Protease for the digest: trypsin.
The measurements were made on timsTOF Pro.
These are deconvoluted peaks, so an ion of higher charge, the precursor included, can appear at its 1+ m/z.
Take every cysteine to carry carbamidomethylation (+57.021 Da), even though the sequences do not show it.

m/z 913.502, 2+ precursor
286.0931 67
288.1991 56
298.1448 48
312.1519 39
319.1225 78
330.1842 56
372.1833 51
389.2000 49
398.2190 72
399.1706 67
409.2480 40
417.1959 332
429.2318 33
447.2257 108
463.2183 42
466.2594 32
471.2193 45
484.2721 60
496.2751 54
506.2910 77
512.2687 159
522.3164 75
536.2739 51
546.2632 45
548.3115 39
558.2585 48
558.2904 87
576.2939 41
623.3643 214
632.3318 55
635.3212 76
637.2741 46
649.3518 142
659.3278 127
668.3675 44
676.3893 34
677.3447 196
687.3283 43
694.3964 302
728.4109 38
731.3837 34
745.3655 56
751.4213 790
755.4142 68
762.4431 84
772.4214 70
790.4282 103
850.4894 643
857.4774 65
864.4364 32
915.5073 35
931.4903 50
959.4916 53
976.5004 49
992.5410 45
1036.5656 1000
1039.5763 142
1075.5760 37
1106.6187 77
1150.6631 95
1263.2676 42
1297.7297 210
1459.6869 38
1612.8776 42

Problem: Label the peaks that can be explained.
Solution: 288.1991 y2 +LR | 522.3164 y4 +PH | 623.3643 y5 +T | 694.3964 y6 +A | 751.4213 y7 +G | 850.4894 y8 +V | 1036.5656 y9 +W | 417.1959 b4 | 677.3447 b6 +LF | 790.4282 b7 +L | 976.5004 b8 +W | 1075.5760 b9 +V | 676.3893 y6-H2O | 312.1519 b3-H2O | 512.2687 b5-H2O | 659.3278 b6-H2O | 772.4214 b7-H2O | 389.2000 a4 | 649.3518 a6 | 463.2183 DSLF internal

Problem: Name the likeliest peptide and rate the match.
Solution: LTDSLFLWVGATPHLR
Confidence in the match: very high
Other candidates: none found

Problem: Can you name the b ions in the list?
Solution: b4, b6, b7, b8 and b9.

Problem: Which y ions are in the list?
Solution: y2, y4, y5, y6, y7, y8 and y9.

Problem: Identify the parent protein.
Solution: Proteasome assembly chaperone 4 (Psmg4, P0C7N9), residues 33 to 48.

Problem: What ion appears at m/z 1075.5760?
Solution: m/z 1075.5760 is due to b9, that is, the first 9 residues (LTDSLFLWV), charge 1+.